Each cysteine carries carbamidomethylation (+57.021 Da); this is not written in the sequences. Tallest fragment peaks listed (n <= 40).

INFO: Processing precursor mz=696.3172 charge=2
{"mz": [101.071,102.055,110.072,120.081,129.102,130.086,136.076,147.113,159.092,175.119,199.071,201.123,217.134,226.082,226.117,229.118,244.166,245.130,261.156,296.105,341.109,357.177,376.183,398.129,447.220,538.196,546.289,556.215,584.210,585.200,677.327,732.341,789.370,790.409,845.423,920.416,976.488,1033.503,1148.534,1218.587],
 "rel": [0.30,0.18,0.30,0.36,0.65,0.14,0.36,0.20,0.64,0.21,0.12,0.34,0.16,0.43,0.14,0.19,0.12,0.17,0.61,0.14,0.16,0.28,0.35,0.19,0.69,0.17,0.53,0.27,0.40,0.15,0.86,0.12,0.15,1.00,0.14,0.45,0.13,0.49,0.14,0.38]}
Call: ENDGWLMVADNK
Conf.: 99%
Alternative assignments: n/a
PTMs: none | Chemical formula: C59H90N16O21S | Calculated mass: 1390.6187 Da | Precursor error: +0.8 ppm | Share of listed intensity explained: 64% | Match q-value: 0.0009 | From protein: Uncharacterized protein (NEMVEDRAFT_v1g243058, A7S5T2) | Location: 148-159 | Termini: one end was not made by the enzyme | Order not shown by the fragments: E1-N2
Explained peaks: a1+ at 102.055, y1-H2O+ at 129.102, y1-NH3+ at 130.086, y1+ at 147.113, Imm-W at 159.092, LM-CO internal at 217.134, b2-H2O+ at 226.082, LM internal at 245.130, y2+ at 261.156, b3-H2O+ at 341.109, y3+ at 376.183, b4-H2O+ at 398.129, y4+ at 447.220, y5+ at 546.289, b5-H2O+ at 584.210, b5-NH3+ at 585.200, y6+ at 677.327, y7+ at 790.409, y8+ at 976.488, y9+ at 1033.503, y10+ at 1148.534

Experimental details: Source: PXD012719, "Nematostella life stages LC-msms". Species: Nematostella vectensis. enzyme=trypsin. Acquisition instrument: Q Exactive. The software merged each recognised isotope cluster into one peak at charge 1.